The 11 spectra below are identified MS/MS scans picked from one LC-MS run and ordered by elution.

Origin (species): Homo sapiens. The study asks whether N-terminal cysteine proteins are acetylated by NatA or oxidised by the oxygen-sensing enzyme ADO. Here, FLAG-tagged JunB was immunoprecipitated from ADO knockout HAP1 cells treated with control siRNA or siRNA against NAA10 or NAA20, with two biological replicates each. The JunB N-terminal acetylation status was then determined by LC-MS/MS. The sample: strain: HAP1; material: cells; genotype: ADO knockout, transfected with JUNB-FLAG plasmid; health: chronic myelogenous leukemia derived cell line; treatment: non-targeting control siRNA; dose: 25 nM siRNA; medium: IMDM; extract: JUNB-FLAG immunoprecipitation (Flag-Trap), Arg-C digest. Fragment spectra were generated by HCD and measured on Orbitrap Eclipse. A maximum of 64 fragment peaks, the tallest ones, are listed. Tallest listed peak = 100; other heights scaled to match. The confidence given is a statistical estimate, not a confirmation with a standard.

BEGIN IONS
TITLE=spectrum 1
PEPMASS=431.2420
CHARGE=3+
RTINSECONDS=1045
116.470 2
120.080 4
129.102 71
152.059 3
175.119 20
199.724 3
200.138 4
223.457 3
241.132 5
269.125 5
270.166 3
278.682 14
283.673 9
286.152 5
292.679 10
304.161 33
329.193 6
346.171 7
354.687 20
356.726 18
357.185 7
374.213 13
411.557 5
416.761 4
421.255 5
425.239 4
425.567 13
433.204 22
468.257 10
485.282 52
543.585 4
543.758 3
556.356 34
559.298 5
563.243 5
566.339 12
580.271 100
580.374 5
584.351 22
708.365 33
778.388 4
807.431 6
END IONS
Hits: {"REAKVKFEER": 0.99}
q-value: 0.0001
Protein match: Large ribosomal subunit protein eL27 (RPL27, P61353)
Residues: 112-121
Organism: Homo sapiens
Ion assignments: immonium F at 120.080, y1 at 175.119, int(AK) at 200.138, b2-NH3 at 269.125, b5-H2O^2 at 283.673, b2 at 286.152, b5^2 at 292.679, y2 at 304.161, a3 at 329.193, y5-NH3^2 at 346.171, y5^2 at 354.687, b6^2 at 356.726, b3 at 357.185, b7-H2O^2 at 421.255, precursor-H2O^3 at 425.239, precursor-NH3^3 at 425.567, y3 at 433.204, b4-NH3 at 468.257, b4 at 485.282, a5 at 556.356, b9^2 at 559.298, y4-NH3 at 563.243, b5-H2O at 566.339, y4 at 580.271, b5 at 584.351, y5 at 708.365, y6 at 807.431

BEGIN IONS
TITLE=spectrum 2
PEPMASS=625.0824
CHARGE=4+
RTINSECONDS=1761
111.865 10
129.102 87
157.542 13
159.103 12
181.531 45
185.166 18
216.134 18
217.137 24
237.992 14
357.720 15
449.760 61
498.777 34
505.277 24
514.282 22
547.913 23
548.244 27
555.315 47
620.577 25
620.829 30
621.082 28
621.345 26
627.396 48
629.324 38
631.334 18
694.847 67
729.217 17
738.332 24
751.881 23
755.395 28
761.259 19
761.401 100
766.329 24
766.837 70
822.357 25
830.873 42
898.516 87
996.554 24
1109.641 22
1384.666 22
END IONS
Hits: {"SKSERPPTILMTEEPSSPKGAVR": 0.90}
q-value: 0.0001
Protein match: F-actin-uncapping protein LRRC16A (CARMIL1, Q5VZK9)
Residues: 1078-1100
Organism: Homo sapiens
Ion assignments: b2 at 216.134, y7^2 at 357.720, y9^2 at 449.760, b9^2 at 498.777, y10-H2O^2 at 505.277, y10^2 at 514.282, b10^2 at 555.315, precursor-H2O^4 at 620.577, b11^2 at 620.829, y6 at 627.396, y12^2 at 629.324, y13^2 at 694.847, y21^3 at 761.401, y9 at 898.516, b9 at 996.554, b10 at 1109.641

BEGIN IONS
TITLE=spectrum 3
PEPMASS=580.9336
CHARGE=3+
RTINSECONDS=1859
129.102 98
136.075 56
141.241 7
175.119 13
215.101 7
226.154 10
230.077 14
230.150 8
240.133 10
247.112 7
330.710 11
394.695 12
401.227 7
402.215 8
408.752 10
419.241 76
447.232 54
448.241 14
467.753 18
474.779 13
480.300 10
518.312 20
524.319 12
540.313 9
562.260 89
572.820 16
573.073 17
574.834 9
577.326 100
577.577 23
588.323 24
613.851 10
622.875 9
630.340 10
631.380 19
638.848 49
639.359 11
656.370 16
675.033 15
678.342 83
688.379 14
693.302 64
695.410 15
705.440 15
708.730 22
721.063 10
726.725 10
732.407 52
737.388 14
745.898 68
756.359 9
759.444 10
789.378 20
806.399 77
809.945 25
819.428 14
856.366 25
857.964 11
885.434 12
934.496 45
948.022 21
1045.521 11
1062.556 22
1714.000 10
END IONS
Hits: {"DNPKIETSYMDGTNR": 0.90}
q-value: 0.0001
Protein match: Nidogen-1 (NID1, P14543)
Residues: 1086-1100
Organism: Homo sapiens
Ion assignments: immonium Y at 136.075, y1 at 175.119, b2 at 230.077, y4 at 447.232, y5 at 562.260, y6 at 693.302, y13^2 at 756.359, y7 at 856.366, b8 at 885.434

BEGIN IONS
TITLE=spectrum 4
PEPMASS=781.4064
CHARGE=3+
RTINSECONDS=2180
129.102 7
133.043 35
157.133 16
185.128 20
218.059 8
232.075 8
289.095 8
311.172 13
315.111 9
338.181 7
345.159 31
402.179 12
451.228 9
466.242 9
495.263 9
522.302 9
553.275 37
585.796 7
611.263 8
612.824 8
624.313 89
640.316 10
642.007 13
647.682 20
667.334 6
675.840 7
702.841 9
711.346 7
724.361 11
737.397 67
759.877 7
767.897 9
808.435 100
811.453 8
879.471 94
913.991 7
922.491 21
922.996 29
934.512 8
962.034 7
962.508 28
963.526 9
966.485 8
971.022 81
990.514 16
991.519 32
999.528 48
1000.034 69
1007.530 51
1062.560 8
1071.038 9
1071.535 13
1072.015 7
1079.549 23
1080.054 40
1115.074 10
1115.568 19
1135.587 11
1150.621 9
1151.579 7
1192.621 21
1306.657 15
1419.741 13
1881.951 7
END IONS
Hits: {"IAC[+57.0215]GPPQAKLNGQQAALASQYR": 0.99}
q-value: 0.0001
Protein match: Protein PRRC2C (PRRC2C, Q9Y520)
Residues: 221-242
Organism: Homo sapiens
Ion assignments: immonium C(cam) at 133.043, a2 at 157.133, b2 at 185.128, int(C[+57.0215]G) at 218.059, int(AC[+57.0215]) at 232.075, int(AC[+57.0215]G) at 289.095, int(C[+57.0215]GP) at 315.111, y2 at 338.181, b3 at 345.159, b4 at 402.179, y3 at 466.242, y9-H2O^2 at 495.263, int(PPQAK) at 522.302, y4 at 553.275, y5 at 624.313, y6 at 737.397, b15^2 at 767.897, y7 at 808.435, y8 at 879.471, y17-NH3^2 at 913.991, y17^2 at 922.491, y17^2 iso1 at 922.996, y18-NH3^2 at 962.508, y18^2 at 971.022, y9-NH3 at 990.514, y19^2 at 999.528, y19^2 iso1 at 1000.034, y9 at 1007.530, y20-NH3^2 at 1071.038, y20-NH3^2 iso1 at 1071.535, y20^2 at 1079.549, y20^2 iso1 at 1080.054, y21^2 at 1115.074, y21^2 iso1 at 1115.568, y10 at 1135.587, b11 at 1150.621, y11 at 1192.621, y12 at 1306.657, y13 at 1419.741

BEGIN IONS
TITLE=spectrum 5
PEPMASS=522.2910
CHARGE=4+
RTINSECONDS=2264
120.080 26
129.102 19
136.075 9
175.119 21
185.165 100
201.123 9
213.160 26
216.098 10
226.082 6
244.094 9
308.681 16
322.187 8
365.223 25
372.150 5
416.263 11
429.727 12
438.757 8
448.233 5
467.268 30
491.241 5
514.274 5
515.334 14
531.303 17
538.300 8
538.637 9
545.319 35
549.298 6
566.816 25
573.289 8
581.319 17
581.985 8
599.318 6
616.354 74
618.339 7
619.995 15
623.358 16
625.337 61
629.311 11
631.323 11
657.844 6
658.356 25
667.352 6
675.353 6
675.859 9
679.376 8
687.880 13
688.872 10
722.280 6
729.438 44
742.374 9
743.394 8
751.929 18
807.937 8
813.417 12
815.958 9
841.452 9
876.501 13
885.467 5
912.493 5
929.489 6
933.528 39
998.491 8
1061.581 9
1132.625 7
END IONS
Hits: {"LVNEQKELAQGFLANQKR": 0.99}
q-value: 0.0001
Protein match: RB1-inducible coiled-coil protein 1 (RB1CC1, Q8TDY2)
Residues: 382-399
Organism: Homo sapiens
Ion assignments: immonium F at 120.080, y1 at 175.119, a2 at 185.165, b2 at 213.160, int(NE-CO) at 216.098, int(NE-H2O) at 226.082, int(NE) at 244.094, y5^2 at 308.681, y6^2 at 365.223, int(NEQ) at 372.150, y7^2 at 438.757, y8^2 at 467.268, y9^2 at 531.303, y4 at 545.319, y10^2 at 566.816, y5 at 616.354, y11^2 at 623.358, y16^3 at 625.337, y17^3 at 658.356, y12^2 at 687.880, y6 at 729.438, y13^2 at 751.929, y14^2 at 815.958, y7 at 876.501, y8 at 933.528, y9 at 1061.581, y10 at 1132.625

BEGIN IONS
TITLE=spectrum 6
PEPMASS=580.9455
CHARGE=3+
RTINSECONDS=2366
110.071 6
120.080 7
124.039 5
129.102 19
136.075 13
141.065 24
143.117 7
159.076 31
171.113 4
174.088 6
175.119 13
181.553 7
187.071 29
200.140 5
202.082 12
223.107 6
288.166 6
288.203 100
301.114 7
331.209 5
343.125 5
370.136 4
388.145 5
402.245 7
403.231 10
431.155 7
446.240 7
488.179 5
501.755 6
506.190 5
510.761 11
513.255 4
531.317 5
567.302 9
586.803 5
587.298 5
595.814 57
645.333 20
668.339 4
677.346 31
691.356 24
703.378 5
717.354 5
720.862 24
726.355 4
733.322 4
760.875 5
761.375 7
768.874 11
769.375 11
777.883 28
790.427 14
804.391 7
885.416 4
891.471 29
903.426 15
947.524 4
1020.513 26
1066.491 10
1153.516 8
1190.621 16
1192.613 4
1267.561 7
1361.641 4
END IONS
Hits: {"GENSYGLETVC[+57.0215]KDIR": 0.99}
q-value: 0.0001
Protein match: Phosphatidylinositol-3,5-bisphosphate 3-phosphatase MTMR2 (MTMR2, Q13614)
Residues: 145-159
Organism: Homo sapiens
Ion assignments: immonium Y at 136.075, int(GL-CO) at 143.117, a2 at 159.076, int(GL) at 171.113, int(NS-CO) at 174.088, y1 at 175.119, b2 at 187.071, int(NS) at 202.082, y2 at 288.203, b3 at 301.114, b4-H2O at 370.136, b4 at 388.145, y3 at 403.231, y7^2 at 446.240, y8-H2O^2 at 501.755, y8^2 at 510.761, y9^2 at 567.302, y10-H2O^2 at 586.803, y10-NH3^2 at 587.298, y10^2 at 595.814, y11-H2O^2 at 668.339, y11^2 at 677.346, y5 at 691.356, y12^2 at 720.862, y13-H2O^2 at 768.874, y13-NH3^2 at 769.375, y13^2 at 777.883, y6 at 790.427, y7 at 891.471, y8 at 1020.513, y10 at 1190.621

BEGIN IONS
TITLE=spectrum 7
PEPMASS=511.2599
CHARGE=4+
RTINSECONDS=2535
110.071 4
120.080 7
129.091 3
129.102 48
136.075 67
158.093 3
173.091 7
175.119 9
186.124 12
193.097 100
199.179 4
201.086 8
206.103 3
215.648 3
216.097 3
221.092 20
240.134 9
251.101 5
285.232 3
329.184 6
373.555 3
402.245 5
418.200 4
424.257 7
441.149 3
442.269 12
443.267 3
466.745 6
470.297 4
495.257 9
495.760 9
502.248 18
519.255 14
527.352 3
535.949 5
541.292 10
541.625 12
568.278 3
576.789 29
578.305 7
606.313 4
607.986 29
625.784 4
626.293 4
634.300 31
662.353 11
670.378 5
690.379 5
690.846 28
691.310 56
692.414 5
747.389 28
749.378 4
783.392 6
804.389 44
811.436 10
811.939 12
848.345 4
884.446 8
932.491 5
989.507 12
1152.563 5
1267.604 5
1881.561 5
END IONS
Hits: {"GYAEKLIDYGKLGDTNER": 0.99}
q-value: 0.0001
Protein match: Large ribosomal subunit protein bL17m (MRPL17, Q9NRX2)
Residues: 54-71
Organism: Homo sapiens
Ion assignments: immonium Y at 136.075, y1-NH3 at 158.093, y1 at 175.119, int(GK) at 186.124, a2 at 193.097, int(AE) at 201.086, int(TN) at 216.097, b2 at 221.092, int(AEK) at 329.184, int(AEKL) at 442.269, y8^2 at 466.745, int(KLID) at 470.297, y9^2 at 495.257, y9^2 iso1 at 495.760, y4 at 519.255, y14^3 at 541.292, y14^3 iso1 at 541.625, y10-NH3^2 at 568.278, y10^2 at 576.789, y16^3 at 607.986, y11-NH3^2 at 625.784, y11^2 at 634.300, b6 at 662.353, y12^2 at 690.846, y6 at 691.310, y13^2 at 747.389, y7 at 804.389, y14^2 at 811.436, y14^2 iso1 at 811.939, y8 at 932.491, y9 at 989.507, y10 at 1152.563, y11 at 1267.604

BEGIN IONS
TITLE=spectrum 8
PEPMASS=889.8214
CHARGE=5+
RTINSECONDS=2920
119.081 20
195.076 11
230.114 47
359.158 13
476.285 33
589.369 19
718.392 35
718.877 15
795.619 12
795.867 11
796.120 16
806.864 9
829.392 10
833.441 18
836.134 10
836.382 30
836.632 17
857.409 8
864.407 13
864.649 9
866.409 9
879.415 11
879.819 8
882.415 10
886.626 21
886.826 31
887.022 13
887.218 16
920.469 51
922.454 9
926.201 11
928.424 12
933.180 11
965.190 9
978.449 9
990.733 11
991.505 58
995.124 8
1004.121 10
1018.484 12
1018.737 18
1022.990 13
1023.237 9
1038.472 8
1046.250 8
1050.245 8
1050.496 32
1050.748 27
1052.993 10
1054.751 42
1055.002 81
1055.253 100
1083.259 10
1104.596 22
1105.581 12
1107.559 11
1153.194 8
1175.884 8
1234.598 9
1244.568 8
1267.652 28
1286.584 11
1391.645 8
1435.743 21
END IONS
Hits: {"TQEQC[+57.0215]VHNETKNELEKMLKC[+57.0215]NEEHPAYLASDEITTVR": 0.90}
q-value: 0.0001
Protein match: Dynamin-like GTPase OPA1, mitochondrial (OPA1, O60313)
Residues: 782-818
Organism: Homo sapiens
Ion assignments: b2 at 230.114, b3 at 359.158, y4 at 476.285, y5 at 589.369, y7 at 833.441, y8 at 920.469, y9 at 991.505, b24^3 at 1004.121, b17^2 at 1050.496, y18^2 at 1052.993, y10 at 1104.596, b29^3 at 1175.884, y11 at 1267.652, y13 at 1435.743

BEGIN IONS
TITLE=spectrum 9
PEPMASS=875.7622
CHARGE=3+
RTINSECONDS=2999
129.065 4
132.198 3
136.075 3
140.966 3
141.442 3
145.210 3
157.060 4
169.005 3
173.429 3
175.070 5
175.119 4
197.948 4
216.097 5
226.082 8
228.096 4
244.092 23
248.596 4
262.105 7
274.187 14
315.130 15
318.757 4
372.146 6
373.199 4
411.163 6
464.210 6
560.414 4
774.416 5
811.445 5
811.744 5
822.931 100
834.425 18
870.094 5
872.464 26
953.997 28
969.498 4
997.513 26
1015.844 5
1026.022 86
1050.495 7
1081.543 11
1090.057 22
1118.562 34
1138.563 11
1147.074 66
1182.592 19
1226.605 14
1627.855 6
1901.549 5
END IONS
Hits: {"SSSAGGQGSYVPLLRDTDSSVASEVR": 0.99}
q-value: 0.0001
Protein match: Lipolysis-stimulated lipoprotein receptor (LSR, Q86X29)
Residues: 363-388
Organism: Homo sapiens
Ion assignments: int(AG) at 129.065, immonium Y at 136.075, b2-H2O at 157.060, b2 at 175.070, y1 at 175.119, int(SAG) at 216.097, b3-H2O at 244.092, b3 at 262.105, y2 at 274.187, b4-H2O at 315.130, y15^2 at 822.931, y8 at 834.425, precursor-NH3^3 at 870.094, y16^2 at 872.464, y17^2 at 953.997, y18^2 at 997.513, y19^2 at 1026.022, y20-NH3^2 at 1081.543, y20^2 at 1090.057, y21^2 at 1118.562, y22-NH3^2 at 1138.563, y22^2 at 1147.074, y23^2 at 1182.592

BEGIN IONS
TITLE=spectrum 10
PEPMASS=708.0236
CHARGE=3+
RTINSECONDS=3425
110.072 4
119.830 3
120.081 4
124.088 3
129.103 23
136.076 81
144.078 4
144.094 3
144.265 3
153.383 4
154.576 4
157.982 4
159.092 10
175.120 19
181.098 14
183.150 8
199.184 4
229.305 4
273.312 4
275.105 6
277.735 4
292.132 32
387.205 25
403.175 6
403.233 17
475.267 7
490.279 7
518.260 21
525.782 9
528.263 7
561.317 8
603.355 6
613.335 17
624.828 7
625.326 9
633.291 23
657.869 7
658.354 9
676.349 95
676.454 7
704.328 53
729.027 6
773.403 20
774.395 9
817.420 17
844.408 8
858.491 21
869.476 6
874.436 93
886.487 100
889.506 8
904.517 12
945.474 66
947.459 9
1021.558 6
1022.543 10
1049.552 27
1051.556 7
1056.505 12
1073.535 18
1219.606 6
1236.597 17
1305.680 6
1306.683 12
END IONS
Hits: {"RVSFADPIYQAGLADDIDR": 0.99}
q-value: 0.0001
Protein match: Telomere-associated protein RIF1 (RIF1, Q5UIP0)
Residues: 2203-2221
Organism: Homo sapiens
Ion assignments: b2-NH3^2 at 120.081, immonium Y at 136.076, y1 at 175.120, int(YQ) at 292.132, b7^2 at 387.205, y3 at 403.233, b4 at 490.279, y4 at 518.260, y10-H2O^2 at 528.263, b5 at 561.317, b11^2 at 624.828, b11^2 iso1 at 625.326, y5 at 633.291, b6 at 676.349, y6 at 704.328, b7 at 773.403, y7 at 817.420, a8 at 858.491, y8 at 874.436, b8 at 886.487, y9 at 945.474, a9 at 1021.558, b9 at 1049.552, y10-NH3 at 1056.505, y10 at 1073.535, y11 at 1236.597, b12 at 1305.680

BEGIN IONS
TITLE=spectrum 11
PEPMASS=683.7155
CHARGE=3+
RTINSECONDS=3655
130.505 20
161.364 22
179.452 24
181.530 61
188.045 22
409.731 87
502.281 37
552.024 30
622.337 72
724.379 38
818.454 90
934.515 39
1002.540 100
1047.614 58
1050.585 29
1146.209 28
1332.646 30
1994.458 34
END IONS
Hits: {"LSC[+57.0215]LLHPIIPSPVINGYR": 0.90}
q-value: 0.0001
Protein match: tRNA (uracil-5-)-methyltransferase homolog B (TRMT2B, Q96GJ1)
Residues: 136-153
Organism: Homo sapiens
Ion assignments: y7^2 at 409.731, y5 at 622.337, b6 at 724.379, y7 at 818.454, b8 at 934.515, y9 at 1002.540, b9 at 1047.614